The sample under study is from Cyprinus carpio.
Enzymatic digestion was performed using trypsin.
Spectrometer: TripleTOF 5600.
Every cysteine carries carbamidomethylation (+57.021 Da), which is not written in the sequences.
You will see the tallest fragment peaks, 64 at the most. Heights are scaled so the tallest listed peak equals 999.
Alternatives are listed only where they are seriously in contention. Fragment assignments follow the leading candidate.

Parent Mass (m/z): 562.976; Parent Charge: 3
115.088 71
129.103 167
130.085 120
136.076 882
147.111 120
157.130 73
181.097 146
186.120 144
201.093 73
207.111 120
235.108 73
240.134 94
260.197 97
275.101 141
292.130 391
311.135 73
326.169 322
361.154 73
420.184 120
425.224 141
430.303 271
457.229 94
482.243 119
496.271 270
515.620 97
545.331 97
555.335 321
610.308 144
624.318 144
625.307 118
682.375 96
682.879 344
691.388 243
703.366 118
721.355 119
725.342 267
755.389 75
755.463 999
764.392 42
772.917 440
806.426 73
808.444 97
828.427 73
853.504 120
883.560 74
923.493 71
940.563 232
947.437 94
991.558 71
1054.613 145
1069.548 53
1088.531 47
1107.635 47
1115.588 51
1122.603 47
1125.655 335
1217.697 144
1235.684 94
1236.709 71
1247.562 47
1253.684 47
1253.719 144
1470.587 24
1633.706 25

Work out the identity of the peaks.
147.111 -> y1 +K, 260.197 -> y2 +L, 430.303 -> y4 +VA, 545.331 -> y5 +D, 755.463 -> y7 +PL, 883.560 -> y8 +K, 1054.613 -> y10 +NG, 1125.655 -> y11 +A, 1253.719 -> y12 +Q, 691.388 -> y13(2+) +Q, 772.917 -> y14(2+) +Y, 515.620 -> y14(3+), 808.444 -> y15(2+) +A, 129.103 -> y1-H2O, 130.085 -> y1-NH3, 1107.635 -> y11-H2O, 1236.709 -> y12-NH3, 682.375 -> y13-H2O(2+), 682.879 -> y13-NH3(2+), 115.088 -> a2, 207.111 -> internal AY-CO, 235.108 -> internal AY, 292.130 -> internal YQ, 326.169 -> internal PLD, 420.184 -> internal YQQ, 136.076 -> imm. Y

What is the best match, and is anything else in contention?
AAYQQANGKPLDVALK - 0.99